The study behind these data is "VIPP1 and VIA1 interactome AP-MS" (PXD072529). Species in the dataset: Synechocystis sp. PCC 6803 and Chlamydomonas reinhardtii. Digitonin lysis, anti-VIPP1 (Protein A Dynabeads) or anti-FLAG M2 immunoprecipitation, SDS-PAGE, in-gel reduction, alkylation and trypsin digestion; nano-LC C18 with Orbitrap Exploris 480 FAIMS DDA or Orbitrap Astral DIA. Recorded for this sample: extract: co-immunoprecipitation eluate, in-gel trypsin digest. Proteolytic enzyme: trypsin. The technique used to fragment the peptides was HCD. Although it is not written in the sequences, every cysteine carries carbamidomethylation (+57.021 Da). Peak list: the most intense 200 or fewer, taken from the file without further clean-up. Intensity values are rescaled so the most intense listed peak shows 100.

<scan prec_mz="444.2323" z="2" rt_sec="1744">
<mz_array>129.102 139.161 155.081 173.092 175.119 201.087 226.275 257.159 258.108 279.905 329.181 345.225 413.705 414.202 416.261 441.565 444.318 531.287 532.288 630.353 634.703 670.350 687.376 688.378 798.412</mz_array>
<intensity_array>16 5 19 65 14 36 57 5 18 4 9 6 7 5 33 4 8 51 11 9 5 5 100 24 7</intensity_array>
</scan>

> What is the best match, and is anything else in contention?
* AEGVDAAVR 0.99

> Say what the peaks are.
173.092 a2, 175.119 y1, 201.087 b2, 257.159 y2-NH3, 258.108 b3, 345.225 y3, 416.261 y4, 531.287 y5, 532.288 y5 isotope, 630.353 y6, 670.350 y7-NH3, 687.376 y7, 688.378 y7 isotope, 798.412 y8-H2O

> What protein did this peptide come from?
Low-CO2 inducible protein LCIC (LciC, Q75NZ1, Chlamydomonas reinhardtii), residues 215 to 223.

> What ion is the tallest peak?
The ion observed at m/z 687.376 is y7. It represents the last 7 residues (GVDAAVR), charge 1+.